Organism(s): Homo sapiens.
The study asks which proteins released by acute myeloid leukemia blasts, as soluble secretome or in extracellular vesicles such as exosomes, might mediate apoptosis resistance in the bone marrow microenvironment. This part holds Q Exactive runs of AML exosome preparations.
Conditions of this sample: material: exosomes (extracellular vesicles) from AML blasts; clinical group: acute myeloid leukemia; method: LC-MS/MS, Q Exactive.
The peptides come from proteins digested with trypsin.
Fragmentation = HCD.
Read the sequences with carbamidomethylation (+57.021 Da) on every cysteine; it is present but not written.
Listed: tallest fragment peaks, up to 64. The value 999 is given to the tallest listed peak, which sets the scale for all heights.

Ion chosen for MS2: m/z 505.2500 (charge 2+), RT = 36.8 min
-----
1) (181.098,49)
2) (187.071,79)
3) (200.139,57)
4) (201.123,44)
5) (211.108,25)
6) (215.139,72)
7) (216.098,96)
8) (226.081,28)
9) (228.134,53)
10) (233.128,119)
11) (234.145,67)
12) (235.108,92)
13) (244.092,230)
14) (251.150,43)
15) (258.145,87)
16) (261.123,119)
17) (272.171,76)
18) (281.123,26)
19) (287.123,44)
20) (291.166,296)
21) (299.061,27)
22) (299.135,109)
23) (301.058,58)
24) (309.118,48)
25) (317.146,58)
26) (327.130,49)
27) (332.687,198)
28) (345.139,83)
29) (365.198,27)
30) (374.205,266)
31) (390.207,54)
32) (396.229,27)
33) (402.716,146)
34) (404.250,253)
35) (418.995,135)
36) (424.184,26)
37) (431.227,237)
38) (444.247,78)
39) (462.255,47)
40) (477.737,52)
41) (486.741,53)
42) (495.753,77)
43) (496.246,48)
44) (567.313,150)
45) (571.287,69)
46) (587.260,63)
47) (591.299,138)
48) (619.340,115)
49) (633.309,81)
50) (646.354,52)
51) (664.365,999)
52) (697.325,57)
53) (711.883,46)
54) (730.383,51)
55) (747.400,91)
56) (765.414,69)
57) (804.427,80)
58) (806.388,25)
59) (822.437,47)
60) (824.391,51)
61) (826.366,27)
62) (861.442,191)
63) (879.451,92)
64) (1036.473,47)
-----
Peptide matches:
* [Carbamyl]-SGGTPYIGSK, probability 99%
Mods: carbamylation on the N-terminus
Molecular formula: C43H68N12O16
Precursor mass error: -2.2 ppm
Share of listed intensity explained: 58%
Backbone bonds with an ion: 8 of 9
Source protein: Protein LSM14 homolog A (LSM14A, Q8ND56)
Protein's organism: Homo sapiens
Measured neutral mass: 1008.485 Da
Order not fixed by the main ion series: S9-K10
Interpreted peaks: 216.098 -> internal-GGT, 233.128 -> internal-PY-28, 234.145 -> y2, 258.145 -> internal-IGS, 261.123 -> internal-PY, 291.166 -> y3, 332.687 -> y6^2+, 374.205 -> y7-18^2+, 402.716 -> y8-18^2+, 404.250 -> y4, 431.227 -> y9-18^2+, 496.246 -> precursor-18^2+, 567.313 -> y5, 646.354 -> y6-18, 664.365 -> y6, 747.400 -> y7-18, 765.414 -> y7, 804.427 -> y8-18, 822.437 -> y8, 861.442 -> y9-18, 879.451 -> y9